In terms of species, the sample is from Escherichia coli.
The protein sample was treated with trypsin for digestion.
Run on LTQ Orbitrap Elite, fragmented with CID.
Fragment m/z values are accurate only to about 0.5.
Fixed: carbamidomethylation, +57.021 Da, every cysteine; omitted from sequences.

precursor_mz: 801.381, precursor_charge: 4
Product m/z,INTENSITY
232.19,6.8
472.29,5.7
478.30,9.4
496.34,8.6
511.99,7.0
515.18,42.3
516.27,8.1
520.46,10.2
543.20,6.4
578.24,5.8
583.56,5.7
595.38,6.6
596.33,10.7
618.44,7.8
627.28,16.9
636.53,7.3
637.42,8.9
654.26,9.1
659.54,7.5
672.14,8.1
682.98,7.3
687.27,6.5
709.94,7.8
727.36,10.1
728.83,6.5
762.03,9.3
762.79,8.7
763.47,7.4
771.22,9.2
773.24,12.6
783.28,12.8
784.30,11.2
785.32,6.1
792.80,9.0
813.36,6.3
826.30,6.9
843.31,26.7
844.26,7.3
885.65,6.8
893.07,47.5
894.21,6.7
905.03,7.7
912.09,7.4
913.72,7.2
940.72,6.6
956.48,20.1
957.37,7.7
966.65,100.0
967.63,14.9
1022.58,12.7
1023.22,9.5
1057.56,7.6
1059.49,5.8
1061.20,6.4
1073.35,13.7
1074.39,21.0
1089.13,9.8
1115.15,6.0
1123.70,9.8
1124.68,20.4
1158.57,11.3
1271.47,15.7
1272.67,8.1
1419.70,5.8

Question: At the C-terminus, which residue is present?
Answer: R, that is, arginine.

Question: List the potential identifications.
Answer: VEKDAEGNITTIFCTYDADTLSKDPADGR
Match probability: 0.99
Alternative assignments: none close

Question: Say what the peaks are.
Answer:
232.19 y2
472.29 b4
515.18 y5
516.27 y5 isotope
543.20 b5
636.53 b12++
654.26 b6-H2O
672.14 b6
826.30 b8-NH3
843.31 b8
844.26 b8 isotope
893.07 y16++
956.48 b9
957.37 b9 isotope
966.65 y17++
1023.22 y18++
1057.56 b10
1059.49 y10
1073.35 y19++
1158.57 b11
1271.47 b12
1419.70 b26-H2O++